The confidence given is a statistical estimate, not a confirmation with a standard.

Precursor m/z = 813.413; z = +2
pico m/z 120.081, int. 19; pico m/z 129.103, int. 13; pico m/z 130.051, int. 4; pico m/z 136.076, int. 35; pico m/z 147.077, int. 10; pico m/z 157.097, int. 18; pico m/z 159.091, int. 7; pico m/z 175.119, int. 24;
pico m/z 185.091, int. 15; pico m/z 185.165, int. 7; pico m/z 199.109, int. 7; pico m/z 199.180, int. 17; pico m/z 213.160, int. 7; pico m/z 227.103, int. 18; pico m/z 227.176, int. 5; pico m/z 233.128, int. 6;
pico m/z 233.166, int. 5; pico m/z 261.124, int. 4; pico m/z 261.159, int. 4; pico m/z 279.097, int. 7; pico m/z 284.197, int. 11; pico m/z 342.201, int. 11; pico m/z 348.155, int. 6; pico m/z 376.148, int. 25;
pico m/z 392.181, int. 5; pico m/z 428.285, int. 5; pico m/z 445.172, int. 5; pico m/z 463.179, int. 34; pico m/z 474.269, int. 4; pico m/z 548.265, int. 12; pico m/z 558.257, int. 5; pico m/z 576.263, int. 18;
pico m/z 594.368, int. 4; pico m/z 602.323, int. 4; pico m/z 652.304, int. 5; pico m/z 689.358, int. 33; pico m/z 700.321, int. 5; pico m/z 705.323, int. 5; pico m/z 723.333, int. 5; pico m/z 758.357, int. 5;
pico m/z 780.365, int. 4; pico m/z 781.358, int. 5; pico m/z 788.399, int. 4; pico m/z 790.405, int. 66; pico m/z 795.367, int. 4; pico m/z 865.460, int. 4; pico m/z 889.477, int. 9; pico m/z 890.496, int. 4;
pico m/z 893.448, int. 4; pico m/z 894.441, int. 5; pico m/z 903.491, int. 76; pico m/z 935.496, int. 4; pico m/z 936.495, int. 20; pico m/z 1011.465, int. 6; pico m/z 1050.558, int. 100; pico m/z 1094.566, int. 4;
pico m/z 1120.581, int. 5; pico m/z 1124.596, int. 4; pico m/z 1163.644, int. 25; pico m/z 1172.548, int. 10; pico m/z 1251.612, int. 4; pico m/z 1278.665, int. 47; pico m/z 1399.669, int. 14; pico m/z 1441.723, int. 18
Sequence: SPYDLFLTSQALDR, probability 99%
Calculated mass: 1624.8097 Da | Cleavages seen: 10 of 13 | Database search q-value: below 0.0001 | From protein: Nucleoporin NUP188 (SMACR_02230, A0A8S8ZMT2) | Position in protein: 470-483 | Taxon: Sordaria macrospora | Observed mass: 1624.811 Da | Order taken from the database: S1-P2, A11-D13
Matched peaks:
| m/z | ion |
|---|---|
| 120.08 | imm. F |
| 136.08 | imm. Y |
| 157.10 | a2 |
| 175.12 | y1 |
| 185.09 | b2 |
| 233.13 | internal PY-CO |
| 233.17 | internal LF-CO |
| 261.12 | internal PY |
| 261.16 | internal LF |
| 279.10 | internal YD |
| 348.16 | b3 |
| 376.15 | internal PYD |
| 392.18 | internal YDL |
| 445.17 | b4-H2O |
| 463.18 | b4 |
| 474.27 | y4 |
| 558.26 | b5-H2O |
| 576.26 | b5 |
| 602.32 | y5 |
| 689.36 | y6 |
| 705.32 | b6-H2O |
| 723.33 | b6 |
| 790.41 | y7 |
| 903.49 | y8 |
| 1050.56 | y9 |
| 1163.64 | y10 |
| 1278.67 | y11 |
| 1441.72 | y12 |

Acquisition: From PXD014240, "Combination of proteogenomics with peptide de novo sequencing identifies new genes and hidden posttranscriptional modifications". This sample is of Sordaria macrospora origin. Sample details: strain: R19027 (wild type); genotype: wild type; genome: PRJNA391581; material: mycelium; time: 7 days; medium: BMM liquid medium; method: trypsin digestion, pH 8. The sample was digested using trypsin.